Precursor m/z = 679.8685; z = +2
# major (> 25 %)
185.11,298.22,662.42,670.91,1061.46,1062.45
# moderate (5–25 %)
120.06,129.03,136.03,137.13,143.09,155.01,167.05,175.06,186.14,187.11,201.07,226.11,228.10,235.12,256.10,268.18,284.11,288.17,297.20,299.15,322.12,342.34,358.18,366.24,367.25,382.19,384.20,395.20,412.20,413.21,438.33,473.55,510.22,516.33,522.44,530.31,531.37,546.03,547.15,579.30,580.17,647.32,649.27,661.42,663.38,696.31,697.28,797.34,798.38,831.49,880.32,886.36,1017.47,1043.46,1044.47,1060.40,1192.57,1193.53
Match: R[Label:13C(6)15N(4)]TLEGELHDLR[Label:13C(6)15N(4)]
Match confidence: 0.99
Modifications: a heavy SILAC label on R1 and a heavy SILAC label on R11; Formula: C44[13C]12H95N11[15N]8O19; Calculated mass: 1357.7217 Da; Error: +0.5 ppm; Source protein: Prelamin-A/C (LMNA, P02545); Taxon: Homo sapiens; Order not shown by the fragments: L3-E4, G5-E6, L7-H8
Annotation: 185.11 y1, 298.22 y2, 413.21 y3, 663.38 y5, 1192.57 y10, 268.18 b2, 510.22 b4, 696.31 b6, 1061.46 b9, 531.37 b9++, 167.05 y1-H2O, 395.20 y3-H2O, 831.49 y7-H2O, 1043.46 b9-H2O, 670.91 precursor-H2O++, 697.28 b6 isotope, 1062.45 b9 isotope, 1193.53 y10 isotope

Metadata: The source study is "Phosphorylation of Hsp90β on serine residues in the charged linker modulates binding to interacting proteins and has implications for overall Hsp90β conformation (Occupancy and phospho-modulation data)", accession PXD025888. Taxonomy: Homo sapiens. Instrument of acquisition: Orbitrap Fusion. Expect fragment mass errors of up to 0.5 m/z.